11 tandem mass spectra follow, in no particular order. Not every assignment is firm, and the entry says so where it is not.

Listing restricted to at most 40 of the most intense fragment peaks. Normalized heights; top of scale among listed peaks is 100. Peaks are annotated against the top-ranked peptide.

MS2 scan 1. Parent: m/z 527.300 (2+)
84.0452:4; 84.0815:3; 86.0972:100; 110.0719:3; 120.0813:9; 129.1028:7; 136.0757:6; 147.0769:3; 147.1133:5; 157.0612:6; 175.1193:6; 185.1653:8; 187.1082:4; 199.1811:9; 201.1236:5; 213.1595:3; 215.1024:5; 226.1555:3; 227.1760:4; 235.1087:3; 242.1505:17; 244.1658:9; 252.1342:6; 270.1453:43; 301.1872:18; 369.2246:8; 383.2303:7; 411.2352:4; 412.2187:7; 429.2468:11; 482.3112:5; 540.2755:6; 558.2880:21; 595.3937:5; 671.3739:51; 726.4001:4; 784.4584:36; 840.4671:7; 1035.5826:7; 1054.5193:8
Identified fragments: [(147.1133, "y1 +K"), (244.1658, "y2 +P"), (301.1872, "y3 +G"), (429.2468, "y4 +Q"), (558.2880, "y5 +E"), (671.3739, "y6 +L"), (784.4584, "y7 +I"), (157.0612, "b1 +[+27.9949]-Q"), (270.1453, "b2 +I"), (383.2303, "b3 +I"), (129.1028, "y1-H2O"), (226.1555, "y2-H2O"), (411.2352, "y4-H2O"), (412.2187, "y4-NH3"), (540.2755, "y5-H2O"), (252.1342, "b2-H2O"), (242.1505, "a2"), (199.1811, "int II-CO"), (227.1760, "int II"), (84.0452, "immonium E-H2O"), (84.0815, "immonium K-NH3"), (86.0972, "immonium L/I")]
ID: [+27.9949]-QIILEQGPK (good, 90%)
Molecular formula: C47H80N12O15 | Share of listed intensity explained: 80% | Bonds covered: 8 of 8 | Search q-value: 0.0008 | Source protein: Pyruvate carboxylase (SMACR_05967, A0A8S8ZUM7) | Species: Sordaria macrospora

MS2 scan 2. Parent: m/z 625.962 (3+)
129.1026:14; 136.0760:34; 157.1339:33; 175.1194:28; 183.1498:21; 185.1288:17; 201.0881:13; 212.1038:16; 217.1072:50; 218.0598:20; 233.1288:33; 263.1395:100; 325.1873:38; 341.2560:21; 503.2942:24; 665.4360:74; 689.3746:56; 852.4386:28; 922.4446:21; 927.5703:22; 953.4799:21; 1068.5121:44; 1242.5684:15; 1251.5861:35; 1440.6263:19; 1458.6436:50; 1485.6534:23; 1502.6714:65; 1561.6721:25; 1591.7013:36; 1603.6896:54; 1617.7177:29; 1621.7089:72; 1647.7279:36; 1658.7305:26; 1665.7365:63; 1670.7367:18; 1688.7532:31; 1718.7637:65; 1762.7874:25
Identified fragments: no ion series assigned
ID: no peptide assigned

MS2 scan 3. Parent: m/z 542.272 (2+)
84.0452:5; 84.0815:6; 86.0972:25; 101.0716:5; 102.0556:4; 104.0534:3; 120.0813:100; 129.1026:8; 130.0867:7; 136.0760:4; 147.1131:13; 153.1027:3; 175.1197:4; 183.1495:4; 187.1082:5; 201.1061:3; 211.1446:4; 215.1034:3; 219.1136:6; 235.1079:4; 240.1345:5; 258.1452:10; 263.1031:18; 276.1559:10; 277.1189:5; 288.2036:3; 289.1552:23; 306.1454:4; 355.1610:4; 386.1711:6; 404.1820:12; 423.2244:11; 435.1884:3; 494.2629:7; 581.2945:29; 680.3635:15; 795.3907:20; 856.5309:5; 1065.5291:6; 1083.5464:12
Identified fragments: [(147.1131, "y1 +K"), (276.1559, "y2 +E"), (423.2244, "y3 +F"), (494.2629, "y4 +A"), (581.2945, "y5 +S"), (680.3635, "y6 +V"), (795.3907, "y7 +D"), (289.1552, "b2 +[+27.9949]-IF"), (404.1820, "b3 +D"), (129.1026, "y1-H2O"), (130.0867, "y1-NH3"), (258.1452, "y2-H2O"), (386.1711, "b3-H2O"), (187.1082, "int VS"), (215.1034, "int DV"), (219.1136, "int AF"), (235.1079, "int FD-CO"), (263.1031, "int FD"), (277.1189, "int FE"), (306.1454, "int SAF"), (435.1884, "int SAFE"), (84.0452, "immonium E-H2O"), (84.0815, "immonium K-NH3"), (86.0972, "immonium L/I"), (102.0556, "immonium E"), (120.0813, "immonium F")]
ID: [+27.9949]-IFDVSAFEK (fair, 80%); or anything else (speculative, 20%)

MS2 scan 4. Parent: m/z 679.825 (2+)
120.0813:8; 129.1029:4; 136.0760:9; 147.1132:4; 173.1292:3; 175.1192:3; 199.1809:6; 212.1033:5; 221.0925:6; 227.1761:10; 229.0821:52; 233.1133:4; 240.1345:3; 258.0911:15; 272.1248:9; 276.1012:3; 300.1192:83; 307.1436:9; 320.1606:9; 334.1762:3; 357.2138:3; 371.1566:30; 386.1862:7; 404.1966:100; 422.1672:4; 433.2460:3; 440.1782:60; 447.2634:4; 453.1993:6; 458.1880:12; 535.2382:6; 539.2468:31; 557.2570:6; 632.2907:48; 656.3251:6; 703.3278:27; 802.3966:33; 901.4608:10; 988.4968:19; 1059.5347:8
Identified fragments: [(147.1132, "y1 +K"), (307.1436, "y2 +C[+57.0215]"), (404.1966, "y3 +P"), (535.2382, "y4 +M"), (632.2907, "y5 +P"), (703.3278, "y6 +A"), (802.3966, "y7 +V"), (901.4608, "y8 +V"), (988.4968, "y9 +S"), (1059.5347, "y10 +A"), (229.0821, "b2 +[+27.9949]-EA"), (300.1192, "b3 +A"), (371.1566, "b4 +A"), (458.1880, "b5 +S"), (557.2570, "b6 +V"), (656.3251, "b7 +V"), (129.1029, "y1-H2O"), (386.1862, "y3-H2O"), (440.1782, "b5-H2O"), (539.2468, "b6-H2O"), (272.1248, "a3"), (258.0911, "int PC[+57.0215]"), (357.2138, "int ASVV")]
ID: [+27.9949]-EAAASVVAPMPC[+57.0215]K (good, 90%)
Molecular formula: C57H95N15O19S2 | Share of listed intensity explained: 87% | Bonds covered: 11 of 12 | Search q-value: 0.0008 | Source protein: Uncharacterized protein (SMACR_01282, A0A8S8ZXI4) | Species: Sordaria macrospora

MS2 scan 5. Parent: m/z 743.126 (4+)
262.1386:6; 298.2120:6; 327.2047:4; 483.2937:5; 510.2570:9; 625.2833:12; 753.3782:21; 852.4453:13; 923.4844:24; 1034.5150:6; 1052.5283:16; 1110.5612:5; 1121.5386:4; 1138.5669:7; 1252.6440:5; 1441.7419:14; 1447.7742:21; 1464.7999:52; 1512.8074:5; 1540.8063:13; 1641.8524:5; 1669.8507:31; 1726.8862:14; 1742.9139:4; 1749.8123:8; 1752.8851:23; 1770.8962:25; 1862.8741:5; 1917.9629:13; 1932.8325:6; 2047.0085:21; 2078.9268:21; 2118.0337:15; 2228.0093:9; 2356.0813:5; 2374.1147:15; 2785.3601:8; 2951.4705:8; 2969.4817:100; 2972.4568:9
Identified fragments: [(262.1386, "y2 +DK"), (510.2570, "y4 +FT"), (625.2833, "y5 +D"), (753.3782, "y6 +K"), (852.4453, "y7 +V"), (923.4844, "y8 +A"), (1052.5283, "y9 +E"), (2078.9268, "y19"), (2374.1147, "y22 +PVV"), (2785.3601, "y27"), (298.2120, "b3 +LAI"), (1441.7419, "b16"), (1540.8063, "b17 +V"), (1669.8507, "b18 +E"), (1770.8962, "b19 +T"), (1917.9629, "b20 +F"), (2047.0085, "b21 +E"), (2118.0337, "b22 +A"), (1034.5150, "y9-H2O"), (1752.8851, "b19-H2O"), (1512.8074, "a17"), (1641.8524, "a18"), (2969.4817, "precursor"), (327.2047, "int AIAA")]
ID: LAIAAGVPVVPGTEGAVETFEAVKDFTDK with a calcium ion in place of two protons (+37.947 Da) (unlocalised) (good, 90%)
Source protein: Pyruvate carboxylase (SMACR_05967, A0A8S8ZUM7) | Species: Sordaria macrospora

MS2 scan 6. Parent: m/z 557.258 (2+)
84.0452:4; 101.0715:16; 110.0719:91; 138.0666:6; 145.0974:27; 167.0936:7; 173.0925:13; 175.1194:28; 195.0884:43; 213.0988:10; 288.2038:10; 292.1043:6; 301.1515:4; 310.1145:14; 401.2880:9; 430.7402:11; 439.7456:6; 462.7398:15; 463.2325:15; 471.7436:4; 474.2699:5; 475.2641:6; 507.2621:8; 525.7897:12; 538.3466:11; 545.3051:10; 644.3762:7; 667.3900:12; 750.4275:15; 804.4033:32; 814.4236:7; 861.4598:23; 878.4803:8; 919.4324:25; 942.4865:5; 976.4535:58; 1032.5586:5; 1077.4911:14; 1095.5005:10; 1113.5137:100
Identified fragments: [(175.1194, "y1 +R"), (474.2699, "y4 +LGE"), (545.3051, "y5 +A"), (644.3762, "y6 +V"), (804.4033, "y7 +C[+57.0215]"), (919.4324, "y8 +N[+0.9840]"), (976.4535, "y9 +G"), (195.0884, "b2 +HG"), (310.1145, "b3 +N[+0.9840]"), (292.1043, "b3-H2O"), (167.0936, "a2"), (1113.5137, "precursor"), (84.0452, "immonium E-H2O"), (110.0719, "immonium H")]
ID: HGN[+0.9840]C[+57.0215]VALGER (firm, 99%)
Molecular formula: C44H72N16O16S | Share of listed intensity explained: 60% | Bonds covered: 7 of 9 | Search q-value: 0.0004 | Source protein: Uncharacterized protein (SMACR_01282, A0A8S8ZXI4) | Species: Sordaria macrospora

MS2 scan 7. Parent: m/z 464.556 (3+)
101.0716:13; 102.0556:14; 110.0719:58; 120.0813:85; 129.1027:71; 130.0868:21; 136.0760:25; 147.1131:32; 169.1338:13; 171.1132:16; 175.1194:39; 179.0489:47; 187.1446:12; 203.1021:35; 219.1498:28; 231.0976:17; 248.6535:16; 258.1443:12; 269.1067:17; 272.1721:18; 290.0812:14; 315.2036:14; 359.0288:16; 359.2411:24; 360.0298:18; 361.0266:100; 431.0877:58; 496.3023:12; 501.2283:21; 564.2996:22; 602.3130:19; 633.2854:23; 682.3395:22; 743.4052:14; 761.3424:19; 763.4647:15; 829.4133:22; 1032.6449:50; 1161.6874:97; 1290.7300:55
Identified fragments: [(147.1131, "y1 +K"), (633.2854, "y5"), (761.3424, "y7 +GA"), (501.2283, "b9++"), (129.1027, "y1-H2O"), (130.0868, "y1-NH3"), (258.1443, "y2-H2O"), (101.0716, "immonium Q"), (102.0556, "immonium E"), (110.0719, "immonium H"), (120.0813, "immonium F")]
ID: FMHTIGADQNEK at M+1 (good, 85%); or anything else (speculative, 15%)
Molecular formula: C59H91N17O20S | Share of listed intensity explained: 30% | Bonds covered: 4 of 11 | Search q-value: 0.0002 | Source protein: Phospho-2-dehydro-3-deoxyheptonate aldolase (SMACR_04834, A0A8S8ZV66) | Species: Sordaria macrospora

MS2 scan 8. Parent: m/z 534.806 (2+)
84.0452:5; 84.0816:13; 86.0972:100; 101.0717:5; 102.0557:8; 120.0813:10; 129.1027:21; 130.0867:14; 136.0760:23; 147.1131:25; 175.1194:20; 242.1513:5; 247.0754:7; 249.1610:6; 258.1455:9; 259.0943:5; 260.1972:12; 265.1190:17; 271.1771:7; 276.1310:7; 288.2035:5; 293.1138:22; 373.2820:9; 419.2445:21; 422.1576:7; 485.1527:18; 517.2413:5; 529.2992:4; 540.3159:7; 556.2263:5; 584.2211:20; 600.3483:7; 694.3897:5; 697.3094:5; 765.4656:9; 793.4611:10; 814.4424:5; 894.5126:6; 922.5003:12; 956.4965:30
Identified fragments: [(147.1131, "y1 +K"), (529.2992, "y5"), (814.4424, "y7 +ER"), (540.3159, "b4"), (694.3897, "b6 +PG"), (793.4611, "b7 +V"), (922.5003, "b8 +E"), (129.1027, "y1-H2O"), (130.0867, "y1-NH3"), (258.1455, "y2-H2O"), (765.4656, "a7"), (894.5126, "a8"), (84.0452, "immonium E-H2O"), (84.0816, "immonium K-NH3"), (86.0972, "immonium L/I"), (102.0557, "immonium E")]
ID: [+27.9949]-LLERPGVEK (good, 85%); or anything else (speculative, 15%)
Molecular formula: C47H81N13O15 | Share of listed intensity explained: 48% | Bonds covered: 5 of 8 | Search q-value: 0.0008 | Source protein: Glutathione S-transferase (SMACR_04477, A0A8S9A1Q6) | Species: Sordaria macrospora

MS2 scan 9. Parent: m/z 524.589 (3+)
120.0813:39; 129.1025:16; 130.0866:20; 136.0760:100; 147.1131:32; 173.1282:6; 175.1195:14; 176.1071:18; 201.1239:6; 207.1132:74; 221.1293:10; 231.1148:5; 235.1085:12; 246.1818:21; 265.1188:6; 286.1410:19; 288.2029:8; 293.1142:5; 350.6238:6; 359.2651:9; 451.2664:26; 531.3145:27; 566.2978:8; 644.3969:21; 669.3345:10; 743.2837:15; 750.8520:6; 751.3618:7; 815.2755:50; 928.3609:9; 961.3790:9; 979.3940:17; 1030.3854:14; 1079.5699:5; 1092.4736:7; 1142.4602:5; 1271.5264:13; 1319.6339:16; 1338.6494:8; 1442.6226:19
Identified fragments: [(147.1131, "y1 +K"), (246.1818, "y2 +V"), (359.2651, "y3 +I"), (531.3145, "y5 +GD"), (644.3969, "y6 +L"), (1079.5699, "y10"), (669.3345, "y12++ +EE"), (750.8520, "y13++ +Y"), (235.1085, "b2 +AY"), (815.2755, "b7"), (928.3609, "b8 +L"), (129.1025, "y1-H2O"), (130.0866, "y1-NH3"), (1319.6339, "y12-H2O"), (207.1132, "a2"), (265.1188, "int YE-CO"), (286.1410, "int LGD"), (293.1142, "int YE"), (136.0760, "immonium Y")]
ID: AYEEANDLLGDIVK, carrying a sodium ion in place of a proton (+21.982 Da) at an undetermined site (good, 90%)
Source protein: Pyruvate carboxylase (SMACR_05967, A0A8S8ZUM7) | Species: Sordaria macrospora

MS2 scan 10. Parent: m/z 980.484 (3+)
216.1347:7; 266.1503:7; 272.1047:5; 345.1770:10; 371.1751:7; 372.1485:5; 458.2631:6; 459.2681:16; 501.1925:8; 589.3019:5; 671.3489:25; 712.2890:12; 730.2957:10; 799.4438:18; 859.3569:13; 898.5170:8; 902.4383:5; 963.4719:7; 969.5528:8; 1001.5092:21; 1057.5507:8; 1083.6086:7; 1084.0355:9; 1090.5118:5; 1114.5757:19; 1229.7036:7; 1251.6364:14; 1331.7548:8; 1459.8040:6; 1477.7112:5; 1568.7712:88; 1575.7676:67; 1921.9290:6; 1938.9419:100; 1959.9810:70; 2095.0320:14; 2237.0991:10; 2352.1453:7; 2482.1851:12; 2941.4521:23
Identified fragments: [(1057.5507, "y9"), (1114.5757, "y10 +G"), (1251.6364, "y11 +H"), (1568.7712, "y14 +PGY"), (1938.9419, "y17 +PC[+71.0371]V"), (2095.0320, "y19 +GV"), (2237.0991, "y21 +AA"), (2482.1851, "y23 +MN"), (216.1347, "b2 +SK"), (345.1770, "b3 +E"), (458.2631, "b4 +I"), (589.3019, "b5 +M"), (902.4383, "b9"), (1001.5092, "b10 +V"), (1921.9290, "y17-NH3"), (272.1047, "int PC[+71.0371]"), (371.1751, "int VPC[+71.0371]")]
ID: SKEIMNAAGVPC[+71.0371]VPGYHGPEQSVEQLK (tentative, 40%); or anything else (tentative, 60%)

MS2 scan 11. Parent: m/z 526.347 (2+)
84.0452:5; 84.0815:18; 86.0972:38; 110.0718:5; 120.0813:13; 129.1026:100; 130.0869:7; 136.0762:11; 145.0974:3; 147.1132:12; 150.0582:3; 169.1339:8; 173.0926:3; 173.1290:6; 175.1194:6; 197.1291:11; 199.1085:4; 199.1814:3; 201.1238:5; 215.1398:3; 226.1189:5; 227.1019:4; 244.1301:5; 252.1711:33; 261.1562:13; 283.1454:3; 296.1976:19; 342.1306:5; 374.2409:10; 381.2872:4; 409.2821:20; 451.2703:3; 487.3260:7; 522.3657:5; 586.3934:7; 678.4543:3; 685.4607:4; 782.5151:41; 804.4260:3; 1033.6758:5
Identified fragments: [(147.1132, "y1 +K"), (261.1562, "y2 +N"), (374.2409, "y3 +I"), (487.3260, "y4 +I"), (586.3934, "y5 +V"), (685.4607, "y6 +V"), (782.5151, "y7 +P"), (678.4543, "b6"), (129.1026, "y1-H2O"), (130.0869, "y1-NH3"), (244.1301, "y2-NH3"), (252.1711, "b2-H2O"), (296.1976, "int PVV"), (409.2821, "int PVVI"), (522.3657, "int PVVII"), (84.0815, "immonium K-NH3"), (86.0972, "immonium L/I")]
ID: [+27.9949]-IKPVVIINK (good, 90%)
Molecular formula: C50H90N12O12 | Share of listed intensity explained: 74% | Bonds covered: 7 of 8 | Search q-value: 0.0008 | Source protein: Elongation factor 2 (SMACR_00852, A0A8S9A7J5) | Species: Sordaria macrospora

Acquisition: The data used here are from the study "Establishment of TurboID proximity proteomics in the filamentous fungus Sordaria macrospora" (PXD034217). The material is from Sordaria macrospora. The proteins had been digested by trypsin. Recorded on Q Exactive HF. Peaks come from MaxQuant's processed lists, in which most multiply charged fragments are given as 1+.